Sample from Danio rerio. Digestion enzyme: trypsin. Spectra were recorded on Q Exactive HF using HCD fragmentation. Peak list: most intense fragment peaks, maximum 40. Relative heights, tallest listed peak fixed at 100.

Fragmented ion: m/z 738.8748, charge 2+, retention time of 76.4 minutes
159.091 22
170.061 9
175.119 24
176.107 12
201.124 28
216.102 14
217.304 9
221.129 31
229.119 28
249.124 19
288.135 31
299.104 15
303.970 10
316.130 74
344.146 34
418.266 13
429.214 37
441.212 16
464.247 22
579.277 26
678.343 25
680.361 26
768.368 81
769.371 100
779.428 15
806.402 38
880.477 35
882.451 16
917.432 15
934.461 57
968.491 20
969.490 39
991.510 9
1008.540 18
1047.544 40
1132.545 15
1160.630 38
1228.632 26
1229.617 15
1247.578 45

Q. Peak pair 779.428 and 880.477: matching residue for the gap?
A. Gap 101.049: threonine (T), residue mass 101.048.

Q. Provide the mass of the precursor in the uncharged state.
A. 1475.735 Da, where the mass equals 2 times (m/z − 1.00728).

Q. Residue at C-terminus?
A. Lysine (K)

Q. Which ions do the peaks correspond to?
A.
m/z 418.266: y4
m/z 680.361: y6 +FD
m/z 779.428: y7 +V
m/z 880.477: y8 +T
m/z 1008.540: y9 +Q
m/z 1228.632: y11 +GY
m/z 249.124: b2 +FT
m/z 991.510: y9-NH3
m/z 288.135: b3-H2O
m/z 221.129: a2

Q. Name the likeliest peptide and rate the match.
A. FTGYQTVFDGTLK
Estimated confidence: 0.98
Could also be: none in contention
Probably co-isolated: WELLQQVDTSTR (2+, m/z 738.38): y1 175.119, b2 316.130, b3 429.214, y4 464.247, y5 579.277, y6 678.343, y7 806.402, y8 934.461, y9 1047.544, y10 1160.630